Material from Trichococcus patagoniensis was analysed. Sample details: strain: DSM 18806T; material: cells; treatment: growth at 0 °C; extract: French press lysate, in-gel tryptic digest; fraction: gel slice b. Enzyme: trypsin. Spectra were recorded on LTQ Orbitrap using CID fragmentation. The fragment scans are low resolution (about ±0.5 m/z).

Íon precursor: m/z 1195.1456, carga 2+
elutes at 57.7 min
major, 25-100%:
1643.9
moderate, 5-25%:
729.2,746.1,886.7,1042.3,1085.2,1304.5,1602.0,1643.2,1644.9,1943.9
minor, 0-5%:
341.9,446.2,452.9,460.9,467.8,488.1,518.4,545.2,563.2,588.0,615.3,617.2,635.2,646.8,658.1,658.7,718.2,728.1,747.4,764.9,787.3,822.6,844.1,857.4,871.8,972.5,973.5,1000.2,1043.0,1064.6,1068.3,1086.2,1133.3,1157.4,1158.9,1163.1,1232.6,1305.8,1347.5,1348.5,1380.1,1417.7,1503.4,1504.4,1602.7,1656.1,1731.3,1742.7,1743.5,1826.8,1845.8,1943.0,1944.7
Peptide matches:
* LFEQEVPEIFDGVVEIVSIAR	99%
Formula: C110H173N25O34 | Theoretical neutral mass: 2388.2577 Da | Precursor mass error: +7.9 ppm | Matched intensity: 73% | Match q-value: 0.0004 | Protein: Transcription termination/antitermination protein NusA (nusA, A0A2T5IK92) | Location: 207-227 | Species: Trichococcus patagoniensis | Observed mass: 2388.277 Da
What each peak is:
m/z 545.2: y5
m/z 787.3: y7
m/z 1042.3: y10
m/z 1157.4: y11
m/z 1304.5: y12
m/z 1643.9: y15
m/z 1742.7: y16
m/z 746.1: b6
m/z 972.5: b8
m/z 1085.2: b9
m/z 1232.6: b10
m/z 1503.4: b13
m/z 1602.7: b14
m/z 1943.9: b17
m/z 728.1: b6-18
m/z 729.2: b6-17
m/z 1826.8: b16-18
m/z 973.5: b8 M+1
m/z 1086.2: b9 M+1
m/z 1504.4: b13 M+1
m/z 1644.9: y15 M+1
m/z 1743.5: y16 M+1
m/z 1944.7: b17 M+1